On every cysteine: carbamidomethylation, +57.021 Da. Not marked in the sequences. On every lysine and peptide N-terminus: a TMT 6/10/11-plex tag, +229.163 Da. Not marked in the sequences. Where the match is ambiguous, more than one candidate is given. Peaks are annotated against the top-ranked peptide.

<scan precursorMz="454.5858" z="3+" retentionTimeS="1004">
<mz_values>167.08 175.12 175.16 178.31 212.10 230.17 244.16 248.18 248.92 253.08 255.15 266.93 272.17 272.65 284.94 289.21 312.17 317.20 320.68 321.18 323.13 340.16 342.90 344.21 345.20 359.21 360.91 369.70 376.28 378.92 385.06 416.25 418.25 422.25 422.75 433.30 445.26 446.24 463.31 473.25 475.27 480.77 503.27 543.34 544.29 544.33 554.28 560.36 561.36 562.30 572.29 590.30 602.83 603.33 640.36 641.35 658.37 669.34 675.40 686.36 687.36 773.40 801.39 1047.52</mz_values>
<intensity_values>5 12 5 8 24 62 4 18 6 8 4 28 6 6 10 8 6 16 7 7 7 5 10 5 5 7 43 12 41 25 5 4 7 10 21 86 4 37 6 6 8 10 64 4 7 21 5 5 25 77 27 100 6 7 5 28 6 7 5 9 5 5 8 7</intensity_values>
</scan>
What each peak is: PN internal at 212.10, intact tag at 230.17, a1 at 289.21, b1 at 317.20, PNQ internal at 340.16, y1 at 376.28, a2 at 418.25, y2 at 433.30, b2 at 446.24, a3 at 475.27, b3 at 503.27, y3-H2O at 543.34, y3-NH3 at 544.33, y3 at 561.36, a4 at 562.30, b4-H2O at 572.29, b4 at 590.30, y4-NH3 at 658.37, b5-H2O at 669.34, y4 at 675.40, b5 at 687.36, a6 at 773.40, b6 at 801.39
Suggested sequence: SEGSPNQGK (prob. 99%)
Modifications: only the fixed ones
Elemental formula: C51[13C]8H98N14[15N]2O20
Mass error: +0.2 ppm
Intensity explained: 62%
Bond coverage: 8 of 8
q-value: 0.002
Protein: Ribosome-binding protein 1 (Rrbp1, Q99PL5)
Organism: Mus musculus
Measured neutral mass: 1360.736 Da
Stretches of unproven order: none

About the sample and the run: The material is from Mus musculus. Recorded for this sample: material: jejunal tissue. Protein cleavage by trypsin. Mass spectrometer: Orbitrap Fusion Lumos. Fragmentation method: HCD.